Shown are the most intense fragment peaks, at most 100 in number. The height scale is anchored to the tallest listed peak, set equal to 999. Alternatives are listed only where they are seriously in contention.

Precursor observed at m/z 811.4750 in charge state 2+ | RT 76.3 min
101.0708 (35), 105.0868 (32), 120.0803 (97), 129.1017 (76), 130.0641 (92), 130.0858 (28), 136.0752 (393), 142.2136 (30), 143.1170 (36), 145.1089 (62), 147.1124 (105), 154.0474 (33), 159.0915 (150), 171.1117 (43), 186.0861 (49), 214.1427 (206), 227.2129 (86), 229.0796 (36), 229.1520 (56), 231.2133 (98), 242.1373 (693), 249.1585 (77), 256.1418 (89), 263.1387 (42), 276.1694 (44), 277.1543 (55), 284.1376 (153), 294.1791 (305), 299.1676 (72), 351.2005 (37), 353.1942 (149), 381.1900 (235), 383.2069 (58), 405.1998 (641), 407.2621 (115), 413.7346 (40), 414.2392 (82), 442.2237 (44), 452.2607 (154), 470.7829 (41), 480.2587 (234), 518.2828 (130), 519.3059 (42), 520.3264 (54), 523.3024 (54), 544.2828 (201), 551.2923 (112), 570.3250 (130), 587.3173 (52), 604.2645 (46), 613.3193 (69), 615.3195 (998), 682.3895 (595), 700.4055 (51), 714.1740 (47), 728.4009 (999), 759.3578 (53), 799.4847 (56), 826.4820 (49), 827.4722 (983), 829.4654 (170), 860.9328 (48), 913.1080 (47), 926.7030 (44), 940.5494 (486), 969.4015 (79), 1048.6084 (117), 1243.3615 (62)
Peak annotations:
682.3895,y6
544.2828,b4
615.3195,b5
728.4009,b6
827.4722,b7
940.5494,b8
700.4055,a6
143.1170,internal VA-28
171.1117,internal VA
256.1418,internal PW-28
284.1376,internal PW
381.1900,internal PPW
383.2069,internal PWV
407.2621,internal VLPP
480.2587,internal PPWV
551.2923,internal PPWVA
101.0708,immonium Q
159.0915,immonium W
145.1089,tag ion
Proposed peptide: (itraq4)-AAQEAIVLPPWVAL, 70%

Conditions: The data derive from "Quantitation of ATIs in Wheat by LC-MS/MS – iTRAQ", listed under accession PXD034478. Species in the dataset: Triticum aestivum and Triticum turgidum subsp. durum. The sample: material: wholemeal flour (grain); extract: total extractable protein (50% 1-propanol, Tris-HCl, DTT), tryptic peptides; itraq mix: control cultivar (114, 116) and ATI-silenced line (115, 117). The proteins underwent trypsin digestion. Spectra were acquired on Q Exactive HF.